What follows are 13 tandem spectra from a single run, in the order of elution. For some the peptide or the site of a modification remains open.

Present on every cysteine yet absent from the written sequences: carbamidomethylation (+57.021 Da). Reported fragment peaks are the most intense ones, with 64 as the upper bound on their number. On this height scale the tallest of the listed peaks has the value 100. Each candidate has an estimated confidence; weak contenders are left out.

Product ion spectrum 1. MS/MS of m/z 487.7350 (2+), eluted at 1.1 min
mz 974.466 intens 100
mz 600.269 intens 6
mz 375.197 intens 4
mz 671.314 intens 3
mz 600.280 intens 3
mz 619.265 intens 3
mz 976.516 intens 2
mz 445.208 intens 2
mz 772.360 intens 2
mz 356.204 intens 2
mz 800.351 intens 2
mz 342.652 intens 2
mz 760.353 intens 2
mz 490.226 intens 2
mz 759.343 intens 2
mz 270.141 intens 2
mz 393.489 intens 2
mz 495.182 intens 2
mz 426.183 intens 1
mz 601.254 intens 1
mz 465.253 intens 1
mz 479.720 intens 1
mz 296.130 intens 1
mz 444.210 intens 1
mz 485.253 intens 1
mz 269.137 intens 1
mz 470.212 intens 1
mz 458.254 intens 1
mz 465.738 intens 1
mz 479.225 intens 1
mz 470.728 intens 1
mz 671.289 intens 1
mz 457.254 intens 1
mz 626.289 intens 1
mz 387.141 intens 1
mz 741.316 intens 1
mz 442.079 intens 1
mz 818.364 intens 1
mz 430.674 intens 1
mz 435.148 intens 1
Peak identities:
* 974.466 = p
* 600.269 = b5
* 375.197 = y3
* 671.314 = b6
* 619.265 = y5
* 772.360 = a7
* 356.204 = b3
* 800.351 = b7
* 490.226 = y4
* 601.254 = y5-H2O
* 485.253 = b4
* 479.225 = p-NH3^2
* 457.254 = a4
Candidate: AQREDAER (confidence 0.99)
Elemental formula: C37H63N15O16; Calculated mass: 973.4577 Da; Source protein: ATP synthase subunit b (atpF, Q9AB66); Organism: Caulobacter vibrioides

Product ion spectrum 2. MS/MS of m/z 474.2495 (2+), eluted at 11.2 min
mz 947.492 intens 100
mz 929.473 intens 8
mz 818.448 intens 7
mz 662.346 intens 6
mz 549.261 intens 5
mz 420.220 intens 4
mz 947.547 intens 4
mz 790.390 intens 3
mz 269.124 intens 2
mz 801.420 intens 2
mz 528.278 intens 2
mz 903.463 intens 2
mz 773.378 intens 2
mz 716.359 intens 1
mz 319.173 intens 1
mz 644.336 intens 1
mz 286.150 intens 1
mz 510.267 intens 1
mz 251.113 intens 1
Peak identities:
* 947.492 = p
* 818.448 = y7
* 662.346 = y6
* 549.261 = y5
* 420.220 = y4
* 269.124 = b2-NH3
* 801.420 = y7-NH3
* 528.278 = b4
* 773.378 = b7
* 716.359 = b6
* 319.173 = y3
* 644.336 = y6-H2O
* 286.150 = b2
* 510.267 = b4-H2O
Candidate: ERLETSGR (confidence 0.99)
Elemental formula: C37H66N14O15; Calculated mass: 946.4832 Da; Source protein: Ribonuclease D (rnd, A0A0H3CAA2); Organism: Caulobacter vibrioides

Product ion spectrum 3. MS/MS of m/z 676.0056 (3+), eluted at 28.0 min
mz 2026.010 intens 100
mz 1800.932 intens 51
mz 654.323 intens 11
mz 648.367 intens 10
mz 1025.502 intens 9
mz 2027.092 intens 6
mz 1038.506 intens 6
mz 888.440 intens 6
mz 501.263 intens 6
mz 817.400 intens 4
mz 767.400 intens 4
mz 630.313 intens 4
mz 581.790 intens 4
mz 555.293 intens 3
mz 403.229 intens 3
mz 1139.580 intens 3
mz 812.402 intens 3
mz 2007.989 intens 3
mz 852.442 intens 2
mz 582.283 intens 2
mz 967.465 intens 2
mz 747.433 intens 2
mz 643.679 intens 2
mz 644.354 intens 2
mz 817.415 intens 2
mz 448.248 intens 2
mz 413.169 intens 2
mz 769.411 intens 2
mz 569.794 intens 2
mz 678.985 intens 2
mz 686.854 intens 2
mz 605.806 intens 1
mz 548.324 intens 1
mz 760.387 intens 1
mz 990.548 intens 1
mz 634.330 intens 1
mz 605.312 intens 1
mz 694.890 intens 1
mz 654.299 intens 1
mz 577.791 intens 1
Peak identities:
* 2026.010 = p
* 654.323 = b6
* 1025.502 = y9
* 888.440 = y8
* 501.263 = b9^2
* 817.400 = y7
* 767.400 = b7
* 630.313 = y11^2
* 581.790 = y10^2
* 403.229 = y3
* 812.402 = b15^2
* 569.794 = b10^2
* 686.854 = y12^2
* 760.387 = y6
* 605.312 = b11^2
Candidate: RDAPVDLPHHAGELDVER (confidence 0.90)
Elemental formula: C86H136N28O29; Calculated mass: 2025.0028 Da; Source protein: Probable glycine dehydrogenase (decarboxylating) subunit 1 (gcvPA, B8H4V4); Organism: Caulobacter vibrioides

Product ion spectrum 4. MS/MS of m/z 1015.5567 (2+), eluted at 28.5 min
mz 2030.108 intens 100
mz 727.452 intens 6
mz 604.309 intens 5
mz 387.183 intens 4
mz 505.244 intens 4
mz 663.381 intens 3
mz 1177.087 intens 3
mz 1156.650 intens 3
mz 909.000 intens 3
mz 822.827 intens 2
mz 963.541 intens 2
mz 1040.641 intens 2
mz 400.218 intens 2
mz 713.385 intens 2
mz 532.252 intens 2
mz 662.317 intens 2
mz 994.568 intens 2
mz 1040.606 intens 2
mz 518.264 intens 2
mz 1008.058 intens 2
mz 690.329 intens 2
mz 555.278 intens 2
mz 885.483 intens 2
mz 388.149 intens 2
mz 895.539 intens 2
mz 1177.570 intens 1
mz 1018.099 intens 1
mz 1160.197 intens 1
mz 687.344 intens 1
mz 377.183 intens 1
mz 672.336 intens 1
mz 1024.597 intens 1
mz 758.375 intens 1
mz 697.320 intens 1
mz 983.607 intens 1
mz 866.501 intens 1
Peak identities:
* 2030.108 = p
* 727.452 = y6
* 604.309 = b5
* 505.244 = b4
* 663.381 = y13^2
* 909.000 = y17^2
* 1040.606 = y10
* 895.539 = y8-NH3
* 687.344 = b6-H2O
* 377.183 = b3
* 758.375 = b7-H2O
* 983.607 = y9
Candidate: NVYQVTAVDGAGKPLKVDR (confidence 0.90)
Elemental formula: C89H148N26O28; Calculated mass: 2029.0956 Da; Source protein: M61 glycyl aminopeptidase (CCNA_02622, A0A0H3CCL1); Organism: Caulobacter vibrioides

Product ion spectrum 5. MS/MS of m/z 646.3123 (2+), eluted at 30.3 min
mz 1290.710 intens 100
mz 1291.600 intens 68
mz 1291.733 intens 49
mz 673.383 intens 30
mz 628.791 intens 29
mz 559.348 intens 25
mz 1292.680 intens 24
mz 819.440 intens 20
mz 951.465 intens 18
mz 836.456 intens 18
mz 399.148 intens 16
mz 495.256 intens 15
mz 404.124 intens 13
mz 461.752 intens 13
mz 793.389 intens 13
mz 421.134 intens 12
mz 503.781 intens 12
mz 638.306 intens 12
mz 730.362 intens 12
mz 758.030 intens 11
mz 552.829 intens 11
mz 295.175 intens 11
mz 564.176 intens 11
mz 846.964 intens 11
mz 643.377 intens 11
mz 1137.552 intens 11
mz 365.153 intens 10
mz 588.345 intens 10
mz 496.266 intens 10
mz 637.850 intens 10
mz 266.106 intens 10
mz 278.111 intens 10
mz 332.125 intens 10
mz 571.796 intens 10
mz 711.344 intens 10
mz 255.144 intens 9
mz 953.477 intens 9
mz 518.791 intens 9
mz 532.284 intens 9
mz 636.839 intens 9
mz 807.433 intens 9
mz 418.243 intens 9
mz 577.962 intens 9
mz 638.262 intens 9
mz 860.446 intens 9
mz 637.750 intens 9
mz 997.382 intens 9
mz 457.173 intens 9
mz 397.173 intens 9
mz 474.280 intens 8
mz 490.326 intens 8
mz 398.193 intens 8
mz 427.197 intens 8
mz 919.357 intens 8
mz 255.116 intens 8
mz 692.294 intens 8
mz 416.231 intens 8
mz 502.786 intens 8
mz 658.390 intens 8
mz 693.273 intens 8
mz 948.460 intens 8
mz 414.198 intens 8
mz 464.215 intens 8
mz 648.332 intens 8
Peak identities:
* 673.383 = y6
* 559.348 = y5
* 819.440 = y7-NH3
* 951.465 = y8
* 836.456 = y7
* 1137.552 = y10
* 919.357 = b9
Candidate: GPGEDYNADLLK (confidence 0.90)
Elemental formula: C56H86N14O21; Calculated mass: 1290.6092 Da; Source protein: mannan endo-1,4-beta-mannosidase (CCNA_00843, A0A0H3C6N2); Organism: Caulobacter vibrioides

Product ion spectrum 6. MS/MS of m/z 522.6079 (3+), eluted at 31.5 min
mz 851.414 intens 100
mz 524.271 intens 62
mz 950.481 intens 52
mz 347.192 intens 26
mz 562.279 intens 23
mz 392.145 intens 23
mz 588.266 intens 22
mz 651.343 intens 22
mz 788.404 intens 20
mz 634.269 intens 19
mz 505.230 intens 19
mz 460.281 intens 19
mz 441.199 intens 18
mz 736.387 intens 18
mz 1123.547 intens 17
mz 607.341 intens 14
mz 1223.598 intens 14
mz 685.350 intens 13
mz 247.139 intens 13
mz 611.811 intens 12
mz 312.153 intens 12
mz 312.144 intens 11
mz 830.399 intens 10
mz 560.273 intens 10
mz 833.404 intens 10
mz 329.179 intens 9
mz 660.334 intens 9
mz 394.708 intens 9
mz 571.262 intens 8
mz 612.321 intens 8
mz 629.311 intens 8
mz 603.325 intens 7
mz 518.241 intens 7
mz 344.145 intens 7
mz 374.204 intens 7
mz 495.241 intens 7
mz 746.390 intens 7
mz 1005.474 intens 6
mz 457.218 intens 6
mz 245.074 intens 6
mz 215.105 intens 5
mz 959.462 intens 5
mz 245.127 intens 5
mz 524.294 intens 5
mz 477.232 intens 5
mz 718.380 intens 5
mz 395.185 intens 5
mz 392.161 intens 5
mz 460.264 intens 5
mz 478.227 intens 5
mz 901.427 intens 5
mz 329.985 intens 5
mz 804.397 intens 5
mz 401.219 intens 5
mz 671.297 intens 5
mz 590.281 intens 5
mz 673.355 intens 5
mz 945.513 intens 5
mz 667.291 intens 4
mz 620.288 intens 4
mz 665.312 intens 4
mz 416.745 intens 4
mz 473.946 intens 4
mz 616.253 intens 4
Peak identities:
* 562.279 = y10^2
* 651.343 = y6
* 788.404 = y7
* 1123.547 = y10
* 685.350 = y12^2
* 611.811 = y11^2
* 394.708 = y7^2
* 518.241 = y9-NH3^2
* 478.227 = y4-NH3
Candidate: VPFVATYHGVYNAK (confidence 0.90)
Elemental formula: C75H108N18O19; Calculated mass: 1564.8038 Da; Source protein: Glycosyltransferase (CCNA_01104, A0A0H3C8N1); Organism: Caulobacter vibrioides

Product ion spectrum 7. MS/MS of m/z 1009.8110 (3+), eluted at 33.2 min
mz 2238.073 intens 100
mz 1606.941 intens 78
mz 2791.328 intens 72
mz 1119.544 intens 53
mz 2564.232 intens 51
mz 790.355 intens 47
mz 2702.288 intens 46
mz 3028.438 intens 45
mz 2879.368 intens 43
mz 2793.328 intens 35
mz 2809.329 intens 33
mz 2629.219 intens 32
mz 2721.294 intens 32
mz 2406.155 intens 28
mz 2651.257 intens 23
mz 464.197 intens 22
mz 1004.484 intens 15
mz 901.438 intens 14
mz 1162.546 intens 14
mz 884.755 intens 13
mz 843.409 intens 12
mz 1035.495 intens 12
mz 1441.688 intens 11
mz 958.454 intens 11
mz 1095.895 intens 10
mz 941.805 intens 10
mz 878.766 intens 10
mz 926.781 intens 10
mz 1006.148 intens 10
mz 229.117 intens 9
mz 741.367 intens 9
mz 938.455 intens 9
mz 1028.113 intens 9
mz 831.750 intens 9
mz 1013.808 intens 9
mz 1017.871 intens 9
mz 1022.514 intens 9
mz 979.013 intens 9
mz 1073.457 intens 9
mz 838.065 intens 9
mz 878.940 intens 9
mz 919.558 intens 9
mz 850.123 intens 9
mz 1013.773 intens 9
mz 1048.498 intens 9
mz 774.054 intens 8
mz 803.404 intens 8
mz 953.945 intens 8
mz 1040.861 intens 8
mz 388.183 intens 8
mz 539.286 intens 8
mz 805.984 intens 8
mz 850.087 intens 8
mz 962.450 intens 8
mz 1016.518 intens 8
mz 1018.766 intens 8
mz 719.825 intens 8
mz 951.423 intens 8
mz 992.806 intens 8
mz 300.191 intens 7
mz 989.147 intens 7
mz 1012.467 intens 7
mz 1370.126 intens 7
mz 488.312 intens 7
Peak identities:
* 2238.073 = b20
* 2791.328 = b27-H2O
* 1119.544 = b20^2
* 2564.232 = b24
* 790.355 = y9
* 2809.329 = b27
* 2629.219 = y25
* 2721.294 = b26-NH3
* 2406.155 = b22
* 2651.257 = b25
* 464.197 = y5
* 1035.495 = b18^2
* 958.454 = y11
* 229.117 = b2
* 539.286 = b6-H2O
* 1016.518 = b10
* 300.191 = a3
Candidate: EVVASAPPHQAFLDQYCRPAPASASSAAE (confidence 0.90)
Elemental formula: C131H199N37O44S; Calculated mass: 3026.4192 Da; Source protein: Tryptophan halogenase superfamily protein (CCNA_01022, A0A0H3C6Y9); Organism: Caulobacter vibrioides

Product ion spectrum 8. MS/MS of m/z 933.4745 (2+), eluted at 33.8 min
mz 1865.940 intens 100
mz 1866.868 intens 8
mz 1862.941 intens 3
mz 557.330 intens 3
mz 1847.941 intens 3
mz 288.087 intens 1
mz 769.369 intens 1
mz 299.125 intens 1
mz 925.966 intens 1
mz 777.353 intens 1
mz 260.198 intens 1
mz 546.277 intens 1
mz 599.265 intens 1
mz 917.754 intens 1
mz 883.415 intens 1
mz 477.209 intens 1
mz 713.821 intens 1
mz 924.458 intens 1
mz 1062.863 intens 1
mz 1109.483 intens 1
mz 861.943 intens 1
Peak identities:
* 1865.940 = p
* 557.330 = y5
* 260.198 = y2
* 924.458 = p-H2O^2
* 1109.483 = b9
Candidate: AEWNPEERPSIPAEIK (confidence 0.60)

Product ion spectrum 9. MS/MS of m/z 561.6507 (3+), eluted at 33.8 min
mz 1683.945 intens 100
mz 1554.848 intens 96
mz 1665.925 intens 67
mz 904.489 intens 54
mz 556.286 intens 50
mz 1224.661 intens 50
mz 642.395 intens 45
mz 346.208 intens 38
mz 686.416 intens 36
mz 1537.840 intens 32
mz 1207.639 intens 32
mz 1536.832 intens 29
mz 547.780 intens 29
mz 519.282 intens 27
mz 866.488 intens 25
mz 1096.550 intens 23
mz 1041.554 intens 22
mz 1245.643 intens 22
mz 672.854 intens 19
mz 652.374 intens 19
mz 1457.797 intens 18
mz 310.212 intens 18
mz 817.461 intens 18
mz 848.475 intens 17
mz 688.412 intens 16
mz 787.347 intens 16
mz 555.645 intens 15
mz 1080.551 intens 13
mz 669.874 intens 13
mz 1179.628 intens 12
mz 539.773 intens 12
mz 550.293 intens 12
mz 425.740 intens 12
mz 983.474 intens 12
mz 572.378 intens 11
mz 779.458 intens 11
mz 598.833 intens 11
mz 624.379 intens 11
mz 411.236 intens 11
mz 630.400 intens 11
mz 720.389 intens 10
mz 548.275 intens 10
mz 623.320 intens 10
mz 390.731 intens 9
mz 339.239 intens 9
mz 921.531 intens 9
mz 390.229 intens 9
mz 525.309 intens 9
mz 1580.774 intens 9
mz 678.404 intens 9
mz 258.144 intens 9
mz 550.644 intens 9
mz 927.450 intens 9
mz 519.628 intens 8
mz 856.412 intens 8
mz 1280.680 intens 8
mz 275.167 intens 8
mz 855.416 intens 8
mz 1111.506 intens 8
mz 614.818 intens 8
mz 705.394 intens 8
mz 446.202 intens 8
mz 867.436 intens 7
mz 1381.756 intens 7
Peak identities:
* 1554.848 = y15
* 904.489 = y9
* 556.286 = b11^2
* 1224.661 = b12
* 642.395 = b6
* 346.208 = y3
* 686.416 = y7
* 1537.840 = y15-NH3
* 1207.639 = b12-NH3
* 1536.832 = b15
* 547.780 = b11-NH3^2
* 866.488 = b8
* 1041.554 = y10
* 1245.643 = y12
* 672.854 = y13^2
* 1457.797 = y14
* 310.212 = int(PLV)
* 817.461 = y8
* 848.475 = b8-H2O
* 555.645 = p-H2O^3
* 1080.551 = y11-H2O
* 572.378 = y5
* 779.458 = b7
* 624.379 = b6-H2O
* 720.389 = y14-H2O^2
* 623.320 = y12^2
* 339.239 = b3
* 390.229 = b7^2
* 258.144 = y2-NH3
* 275.167 = y2
* 614.818 = y12-NH3^2
Candidate: KPLVFGHSMGGLIAQK (confidence 0.99)
Elemental formula: C77H127N21O19S; Calculated mass: 1681.9338 Da; Source protein: Esterase lipase family protein FzeB (fzeB, A0A0H3CDE1); Organism: Caulobacter vibrioides

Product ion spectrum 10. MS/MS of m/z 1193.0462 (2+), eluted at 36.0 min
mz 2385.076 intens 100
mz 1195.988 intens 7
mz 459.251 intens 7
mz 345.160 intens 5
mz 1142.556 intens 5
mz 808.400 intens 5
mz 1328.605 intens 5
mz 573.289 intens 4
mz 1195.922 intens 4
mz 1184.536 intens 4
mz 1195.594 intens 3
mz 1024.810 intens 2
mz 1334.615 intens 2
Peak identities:
* 2385.076 = p
* 345.160 = b3
* 1328.605 = y11
* 573.289 = y4
* 1184.536 = p-NH3^2
Candidate: LACAPAWEASNYAAQAHDPWR (confidence 0.60)

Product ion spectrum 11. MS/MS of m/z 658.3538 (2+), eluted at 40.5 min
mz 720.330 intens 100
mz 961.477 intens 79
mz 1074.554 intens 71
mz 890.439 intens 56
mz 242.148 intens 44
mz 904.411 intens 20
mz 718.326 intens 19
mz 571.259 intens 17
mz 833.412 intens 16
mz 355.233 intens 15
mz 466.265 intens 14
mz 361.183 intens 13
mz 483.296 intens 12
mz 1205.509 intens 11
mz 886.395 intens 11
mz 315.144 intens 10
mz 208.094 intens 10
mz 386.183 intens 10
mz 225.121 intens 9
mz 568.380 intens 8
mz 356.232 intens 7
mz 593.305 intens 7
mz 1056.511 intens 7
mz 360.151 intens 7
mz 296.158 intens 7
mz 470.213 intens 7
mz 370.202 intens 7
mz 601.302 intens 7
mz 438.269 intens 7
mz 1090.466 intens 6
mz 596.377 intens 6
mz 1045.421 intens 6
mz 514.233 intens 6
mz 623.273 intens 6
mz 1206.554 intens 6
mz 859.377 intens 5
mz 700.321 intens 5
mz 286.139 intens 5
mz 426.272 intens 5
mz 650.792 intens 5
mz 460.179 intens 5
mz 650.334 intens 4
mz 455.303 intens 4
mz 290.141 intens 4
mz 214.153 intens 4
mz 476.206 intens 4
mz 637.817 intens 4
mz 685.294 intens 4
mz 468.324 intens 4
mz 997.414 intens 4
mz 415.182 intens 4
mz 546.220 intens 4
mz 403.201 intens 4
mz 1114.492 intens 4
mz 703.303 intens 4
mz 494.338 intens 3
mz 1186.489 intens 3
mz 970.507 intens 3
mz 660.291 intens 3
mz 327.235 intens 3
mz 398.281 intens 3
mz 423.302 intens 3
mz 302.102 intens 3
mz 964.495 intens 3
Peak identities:
* 720.330 = y6
* 961.477 = y9
* 1074.554 = y10
* 890.439 = y8
* 242.148 = b2
* 833.412 = y7
* 355.233 = b3
* 466.265 = b5-NH3
* 361.183 = y3
* 483.296 = b5
* 225.121 = b2-NH3
* 568.380 = a6
* 593.305 = y11-NH3^2
* 596.377 = b6
* 623.273 = y5
* 426.272 = b4
* 290.141 = y2
* 214.153 = a2
* 476.206 = y4
* 546.220 = int(PFDAD)
* 703.303 = y6-NH3
* 327.235 = a3
Candidate: LQIAGLPFDADR (confidence 0.99)
Elemental formula: C59H94N16O18; Calculated mass: 1314.6932 Da; Source protein: Phenylpropionate dioxygenase ferredoxin reductase subunit (CCNA_03640, A0A0H3CFH7); Organism: Caulobacter vibrioides

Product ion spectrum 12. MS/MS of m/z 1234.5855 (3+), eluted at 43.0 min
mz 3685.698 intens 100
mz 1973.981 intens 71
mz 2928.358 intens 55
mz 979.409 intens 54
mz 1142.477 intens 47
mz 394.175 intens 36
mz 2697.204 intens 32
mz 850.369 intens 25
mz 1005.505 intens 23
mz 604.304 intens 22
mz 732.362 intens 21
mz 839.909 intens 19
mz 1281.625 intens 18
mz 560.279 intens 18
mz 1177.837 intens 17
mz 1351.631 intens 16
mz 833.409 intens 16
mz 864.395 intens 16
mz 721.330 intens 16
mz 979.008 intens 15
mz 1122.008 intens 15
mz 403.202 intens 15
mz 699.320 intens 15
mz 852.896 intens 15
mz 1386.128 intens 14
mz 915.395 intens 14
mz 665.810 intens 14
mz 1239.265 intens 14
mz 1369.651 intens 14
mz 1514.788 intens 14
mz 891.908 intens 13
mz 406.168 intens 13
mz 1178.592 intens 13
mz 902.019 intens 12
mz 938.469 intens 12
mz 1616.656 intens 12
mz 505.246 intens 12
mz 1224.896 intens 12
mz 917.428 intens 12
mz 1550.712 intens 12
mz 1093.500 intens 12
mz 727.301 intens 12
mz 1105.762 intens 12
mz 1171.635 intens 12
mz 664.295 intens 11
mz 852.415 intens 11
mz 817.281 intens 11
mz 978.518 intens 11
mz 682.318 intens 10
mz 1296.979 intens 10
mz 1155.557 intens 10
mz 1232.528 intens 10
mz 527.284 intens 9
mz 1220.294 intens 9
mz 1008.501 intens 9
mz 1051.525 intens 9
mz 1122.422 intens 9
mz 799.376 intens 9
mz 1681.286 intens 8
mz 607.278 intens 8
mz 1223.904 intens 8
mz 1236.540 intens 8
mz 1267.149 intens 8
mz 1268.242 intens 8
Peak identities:
* 979.409 = y9
* 1142.477 = y10
* 394.175 = y3
* 2697.204 = y25
* 850.369 = y8
* 1005.505 = b11
* 604.304 = b7
* 732.362 = b8
* 1351.631 = y12-NH3
* 833.409 = b9
* 721.330 = y7
* 406.168 = b5
* 505.246 = b6
* 917.428 = b10-NH3
* 664.295 = y6
* 607.278 = y5
Candidate: GGAGYVVQTTAPMNIGGEVAVNSCLLYEEGGNVSCK (confidence 0.90)
Elemental formula: C156H249N43O55S3; Calculated mass: 3700.7171 Da; Source protein: Uncharacterized protein (CCNA_00398, A0A0H3C6R0); Organism: Caulobacter vibrioides

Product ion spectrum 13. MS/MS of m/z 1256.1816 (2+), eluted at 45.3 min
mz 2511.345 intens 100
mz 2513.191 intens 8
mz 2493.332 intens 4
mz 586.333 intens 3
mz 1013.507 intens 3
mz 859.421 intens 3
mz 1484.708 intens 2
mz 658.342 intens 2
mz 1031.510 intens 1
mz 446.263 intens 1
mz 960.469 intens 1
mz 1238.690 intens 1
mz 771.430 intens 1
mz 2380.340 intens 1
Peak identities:
* 2511.345 = p
* 658.342 = b7
* 446.263 = y4
* 1238.690 = y12
* 771.430 = b8
Candidate: ESASALVINPAGYGHTSIALLDALK (confidence 0.60)

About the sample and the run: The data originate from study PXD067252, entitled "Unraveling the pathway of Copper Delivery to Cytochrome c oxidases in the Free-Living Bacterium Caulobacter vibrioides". The sample is from Caulobacter vibrioides NA1000. Sample details: strain: NA1000; material: whole cells. The protein sample was treated with trypsin for digestion. Mass spectrometer: timsTOF Pro.